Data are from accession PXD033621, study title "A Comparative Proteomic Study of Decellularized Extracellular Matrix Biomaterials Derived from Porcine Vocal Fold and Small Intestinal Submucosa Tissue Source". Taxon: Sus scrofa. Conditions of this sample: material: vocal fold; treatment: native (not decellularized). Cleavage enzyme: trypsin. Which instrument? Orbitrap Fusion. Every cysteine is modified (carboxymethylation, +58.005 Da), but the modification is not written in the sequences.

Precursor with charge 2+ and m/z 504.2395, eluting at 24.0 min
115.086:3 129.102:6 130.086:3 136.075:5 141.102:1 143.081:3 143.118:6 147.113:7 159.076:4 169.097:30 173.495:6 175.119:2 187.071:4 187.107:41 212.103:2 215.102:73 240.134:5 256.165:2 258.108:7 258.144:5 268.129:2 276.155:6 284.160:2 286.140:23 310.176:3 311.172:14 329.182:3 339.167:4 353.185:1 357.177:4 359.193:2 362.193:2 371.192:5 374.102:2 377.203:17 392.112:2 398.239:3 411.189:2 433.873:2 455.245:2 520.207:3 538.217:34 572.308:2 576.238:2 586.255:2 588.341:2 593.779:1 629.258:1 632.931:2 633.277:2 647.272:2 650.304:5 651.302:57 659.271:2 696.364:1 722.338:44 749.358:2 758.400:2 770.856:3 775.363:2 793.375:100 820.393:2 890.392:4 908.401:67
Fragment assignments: 147.113 y1 +K; 276.155 y2 +E; 377.203 y3 +T; 538.217 y4 +C; 651.302 y5 +L; 722.338 y6 +A; 793.375 y7 +A; 908.401 y8 +D; 215.102 b2 +VD; 286.140 b3 +A; 357.177 b4 +A; 129.102 y1-H2O; 130.086 y1-NH3; 359.193 y3-H2O; 520.207 y4-H2O; 775.363 y7-H2O; 890.392 y8-H2O; 268.129 b3-H2O; 339.167 b4-H2O; 187.107 a2; 258.144 a3; 329.182 a4; 115.086 int. AA-CO; 143.081 int. AA; 159.076 int. DA-CO; 187.071 int. DA; 256.165 int. AAL; 258.108 int. DAA; 371.192 int. DAAL; 374.102 int. CTE-H2O; 392.112 int. CTE
Proposed sequence: VDAALCTEK
P(correct): 0.99
Mods: only the fixed ones; Molecular formula: C41H70N10O17S; Calculated monoisotopic mass: 1006.4641 Da; Precursor error: +0.3 ppm; Intensity explained: 82%; Backbone bonds with an ion: 8 of 8